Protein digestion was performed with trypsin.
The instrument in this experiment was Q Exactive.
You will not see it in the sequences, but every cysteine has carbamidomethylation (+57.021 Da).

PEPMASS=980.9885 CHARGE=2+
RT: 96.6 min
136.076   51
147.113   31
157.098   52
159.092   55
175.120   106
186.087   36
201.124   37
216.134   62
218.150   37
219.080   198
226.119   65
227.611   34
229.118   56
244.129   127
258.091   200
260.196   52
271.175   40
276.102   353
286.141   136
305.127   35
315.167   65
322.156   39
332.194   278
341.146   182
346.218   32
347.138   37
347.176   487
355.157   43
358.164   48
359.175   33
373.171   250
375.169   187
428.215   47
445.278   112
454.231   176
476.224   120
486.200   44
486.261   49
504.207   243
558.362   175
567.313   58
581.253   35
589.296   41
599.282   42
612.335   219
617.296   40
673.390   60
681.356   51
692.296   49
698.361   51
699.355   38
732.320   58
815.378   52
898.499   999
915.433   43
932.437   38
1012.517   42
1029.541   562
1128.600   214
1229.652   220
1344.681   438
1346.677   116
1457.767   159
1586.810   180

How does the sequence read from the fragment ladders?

Precursor neutral mass is 1959.962 Da (m/z 980.9885, charge state 2+).

The y series goes from the C-terminus, and its starting value is water plus a proton (19.018):
y1 147.113: +128.095 = K
y2 218.150: +71.037 = A
y3 332.194: +114.044 = N
y4 445.278: +113.084 = L/I
y5 558.362: +113.084 = L/I
y6 673.390: +115.028 = D
y8 898.499: +225.109 = a gap consistent with P + Q
y9 1029.541: +131.042 = M
y10 1128.600: +99.059 = V
y11 1229.652: +101.052 = T
y12 1344.681: +115.029 = D
y13 1457.767: +113.086 = L/I
y14 1586.810: +129.043 = E
From: last y ion; to: whole peptide (MH+); difference: 374.16 = an unread stretch

b series, N-terminal end first, starting from the mass of a proton (1.007):
b2 219.080: +218.073 = a gap consistent with A + M(+15.99), or M + S
b3 276.102: +57.022 = G
b4 375.169: +99.067 = V
b5 504.207: +129.038 = E
b6 617.296: +113.089 = L/I
b7 732.320: +115.024 = D
b9 932.437: +200.117 = a gap consistent with L/I + S, or T + V

So far the sequence reads [218.073 Da]GVELDTVM[225.109 Da]DLLNAK, with masses in place of the unread parts. L stands for leucine or isoleucine, which have the same mass.

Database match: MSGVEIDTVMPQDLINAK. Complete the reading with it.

The gap of 218.073 is MS, calculated 218.073.
The gap of 225.109 is PQ, calculated 225.111.
Its calculated mass is 1959.965 Da, and the precursor gives 1959.962.

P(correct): 99%
Assignments: 147.113 -> y1, 157.098 -> int(GV), 186.087 -> int(NA), 201.124 -> y2-17, 218.150 -> y2, 219.080 -> b2, 226.119 -> int(PQ), 229.118 -> int(VE), 244.129 -> int(SGV), 258.091 -> b3-18, 276.102 -> b3, 286.141 -> int(GVE), 315.167 -> y3-17, 332.194 -> y3, 341.146 -> int(PQD), 347.176 -> a4, 358.164 -> int(EID), 373.171 -> int(SGVE), 375.169 -> b4, 445.278 -> y4, 454.231 -> int(PQDL), 486.200 -> b5-18, 504.207 -> b5, 558.362 -> y5, 567.313 -> int(PQDLI), 599.282 -> b6-18, 617.296 -> b6, 673.390 -> y6, 681.356 -> int(PQDLIN), 732.320 -> b7, 898.499 -> y8, 932.437 -> b9, 1012.517 -> y9-17, 1029.541 -> y9, 1128.600 -> y10, 1229.652 -> y11, 1344.681 -> y12, 1457.767 -> y13, 1586.810 -> y14